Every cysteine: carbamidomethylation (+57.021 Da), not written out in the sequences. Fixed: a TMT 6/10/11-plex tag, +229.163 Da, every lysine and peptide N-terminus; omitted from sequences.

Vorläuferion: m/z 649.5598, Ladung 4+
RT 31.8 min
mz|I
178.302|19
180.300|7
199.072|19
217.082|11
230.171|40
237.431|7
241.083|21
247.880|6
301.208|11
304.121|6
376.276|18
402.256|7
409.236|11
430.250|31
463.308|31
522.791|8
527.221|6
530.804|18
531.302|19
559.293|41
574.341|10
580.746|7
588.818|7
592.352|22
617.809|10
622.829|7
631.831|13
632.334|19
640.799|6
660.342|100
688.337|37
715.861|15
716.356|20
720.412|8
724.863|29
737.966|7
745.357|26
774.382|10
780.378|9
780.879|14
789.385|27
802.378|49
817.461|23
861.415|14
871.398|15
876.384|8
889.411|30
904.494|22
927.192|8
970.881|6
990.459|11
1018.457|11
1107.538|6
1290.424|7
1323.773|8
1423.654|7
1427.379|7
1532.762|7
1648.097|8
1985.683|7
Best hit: AEEEGGSEEEGSDRSPQESK
Match confidence: 0.99
Modifications: only the fixed ones
Precursor error: +4.4 ppm
Backbone bonds with an ion: 18 of 19
Protein match: Neurofilament medium polypeptide (Nefm, P08553)
Species: Mus musculus
Precursor neutral mass: 2594.210 Da
Peak identities:
660.342	y10++
802.378	b6+
559.293	b3+
230.171	tag ion
688.337	b4+
463.308	y2+
430.250	b2+
889.411	b7+
724.863	y11++
789.385	y12++
745.357	b5+
817.461	y5+
592.352	y3+
904.494	y6+
716.356	y11-NH3++
531.302	a3+
199.072	int. SE-H2O
632.334	y9++ 13C
376.276	y1+
530.804	y7++
871.398	b7-H2O+
715.861	y11-H2O++
780.879	y12-NH3++
861.415	a7+
631.831	y9++
990.459	a8+
1018.457	b8+
217.082	int. SE
301.208	b1+
409.236	y5++
574.341	y3-H2O+
774.382	a6+
780.378	y12-H2O++
720.412	y4+
402.256	a2+
622.829	y9-H2O++

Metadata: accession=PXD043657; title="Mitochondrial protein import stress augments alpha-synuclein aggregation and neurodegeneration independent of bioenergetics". In terms of species, the sample is from Mus musculus. Digestion protease: trypsin. Recorded on Orbitrap Fusion Lumos.